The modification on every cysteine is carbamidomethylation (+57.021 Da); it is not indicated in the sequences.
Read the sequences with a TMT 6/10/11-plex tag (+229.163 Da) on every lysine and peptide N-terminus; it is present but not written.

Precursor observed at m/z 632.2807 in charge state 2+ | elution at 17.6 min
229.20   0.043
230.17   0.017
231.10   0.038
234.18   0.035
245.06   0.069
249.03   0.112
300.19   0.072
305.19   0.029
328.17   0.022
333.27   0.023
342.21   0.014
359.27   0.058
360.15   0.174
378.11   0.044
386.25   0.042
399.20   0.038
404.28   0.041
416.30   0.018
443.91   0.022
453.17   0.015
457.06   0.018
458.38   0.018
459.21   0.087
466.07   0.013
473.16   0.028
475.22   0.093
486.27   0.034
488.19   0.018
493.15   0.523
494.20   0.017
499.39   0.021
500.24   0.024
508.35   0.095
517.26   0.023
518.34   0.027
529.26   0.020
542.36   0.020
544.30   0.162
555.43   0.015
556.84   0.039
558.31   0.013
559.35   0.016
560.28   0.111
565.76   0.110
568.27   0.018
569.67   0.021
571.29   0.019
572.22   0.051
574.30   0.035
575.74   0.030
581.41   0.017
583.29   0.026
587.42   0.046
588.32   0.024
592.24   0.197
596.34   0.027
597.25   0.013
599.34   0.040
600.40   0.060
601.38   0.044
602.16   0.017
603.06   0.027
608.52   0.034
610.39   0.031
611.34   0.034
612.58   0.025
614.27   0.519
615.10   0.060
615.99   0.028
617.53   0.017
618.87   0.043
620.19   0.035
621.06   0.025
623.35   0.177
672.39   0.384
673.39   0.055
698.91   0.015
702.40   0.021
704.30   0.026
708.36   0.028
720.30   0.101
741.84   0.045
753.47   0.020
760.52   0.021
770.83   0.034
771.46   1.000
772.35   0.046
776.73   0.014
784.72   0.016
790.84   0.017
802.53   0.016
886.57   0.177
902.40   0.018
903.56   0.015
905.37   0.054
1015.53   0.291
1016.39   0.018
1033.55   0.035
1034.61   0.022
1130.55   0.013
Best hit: EGGAGAVDEDD
Match confidence: secure, 99%
Calculated monoisotopic mass: 1262.5465 Da | Matched intensity: 57% | Species: Homo sapiens | Measured neutral mass: 1262.547 Da | Termini: one end was not made by the enzyme | Order not fixed by the main ion series: G2-A4
Fragment matches: 249.03: y2 | 378.11: y3 | 493.15: y4 | 592.24: y5 | 720.30: y7 | 905.37: y10 | 359.27: b1 | 544.30: b4 | 601.38: b5 | 672.39: b6 | 771.46: b7 | 886.57: b8 | 1015.53: b9 | 1130.55: b10 | 231.10: y2-H2O | 360.15: y3-H2O | 475.22: y4-H2O | 574.30: y5-H2O | 583.29: b5-H2O | 623.35: precursor-H2O++ | 494.20: y4 isotope | 673.39: b6 isotope | 772.35: b7 isotope | 1016.39: b9 isotope

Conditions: The sample analysed here came from Homo sapiens. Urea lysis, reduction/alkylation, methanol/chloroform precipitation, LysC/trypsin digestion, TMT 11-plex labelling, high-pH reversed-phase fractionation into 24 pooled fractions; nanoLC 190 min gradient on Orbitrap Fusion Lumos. Conditions of this sample: run type: fraction series; strain: Jurkat; material: cells; health: T-cell acute lymphoblastic leukemia cell line; time: 4 hours; tmt channels: vehicle (DMSO) x3, ALV1 1 µM, ALV2 1 µM; fraction: 23. Peptides were produced with trypsin as the protease. Precursors were fragmented using CID; instrument: Orbitrap Fusion Lumos. Expect fragment mass errors of up to 0.5 m/z.